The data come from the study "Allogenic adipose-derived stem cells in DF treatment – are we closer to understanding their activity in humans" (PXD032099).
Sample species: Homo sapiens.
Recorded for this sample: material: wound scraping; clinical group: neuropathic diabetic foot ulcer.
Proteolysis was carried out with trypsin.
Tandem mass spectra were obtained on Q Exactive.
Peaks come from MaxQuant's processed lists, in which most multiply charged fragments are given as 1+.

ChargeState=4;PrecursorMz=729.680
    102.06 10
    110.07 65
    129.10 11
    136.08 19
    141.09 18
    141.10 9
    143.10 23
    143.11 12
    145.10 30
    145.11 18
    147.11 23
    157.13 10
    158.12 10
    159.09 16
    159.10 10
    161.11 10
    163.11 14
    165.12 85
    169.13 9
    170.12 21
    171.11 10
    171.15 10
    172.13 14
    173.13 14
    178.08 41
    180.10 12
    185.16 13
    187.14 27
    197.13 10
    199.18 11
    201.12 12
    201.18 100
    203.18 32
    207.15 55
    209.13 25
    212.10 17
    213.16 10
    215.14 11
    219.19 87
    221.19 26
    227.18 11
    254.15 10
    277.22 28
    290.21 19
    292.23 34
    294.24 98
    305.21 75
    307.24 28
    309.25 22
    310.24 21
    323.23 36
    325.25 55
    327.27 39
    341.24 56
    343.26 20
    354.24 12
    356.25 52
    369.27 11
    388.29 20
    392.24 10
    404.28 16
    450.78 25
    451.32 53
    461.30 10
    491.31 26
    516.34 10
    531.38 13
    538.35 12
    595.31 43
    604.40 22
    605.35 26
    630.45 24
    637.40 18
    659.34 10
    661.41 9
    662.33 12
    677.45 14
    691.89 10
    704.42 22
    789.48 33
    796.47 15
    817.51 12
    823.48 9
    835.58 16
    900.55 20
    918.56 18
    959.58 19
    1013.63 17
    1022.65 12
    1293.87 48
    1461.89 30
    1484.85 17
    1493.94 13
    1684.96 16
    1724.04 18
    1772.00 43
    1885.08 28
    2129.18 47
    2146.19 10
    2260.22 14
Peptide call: [iTRAQ8plex]-KGDVLTLLSSINK[iTRAQ8plex]DWWK[iTRAQ8plex] (moderate, 65%); else K[iTRAQ8plex]GDVLTLLSSINK[iTRAQ8plex]DWWK[iTRAQ8plex] (very weak, 25%)
Positional isomers that this scan does not fully resolve.
Protein match: Spectrin alpha chain, erythrocytic 1 (SPTA1, P02549)
Organism: Homo sapiens
Precursor neutral mass: 2914.691 Da
Peaks accounted for for the first candidate:
y1: 451.32
y9: 1772.00
y10: 1885.08
b3: 605.35
b6-H2O 2+: 450.78
b4: 704.42
b6-H2O: 900.55
b6: 918.56
y2: 637.40
y6: 1484.85
b7-H2O: 1013.63
W immonium: 159.09
y8: 1684.96
b5: 817.51
y3: 823.48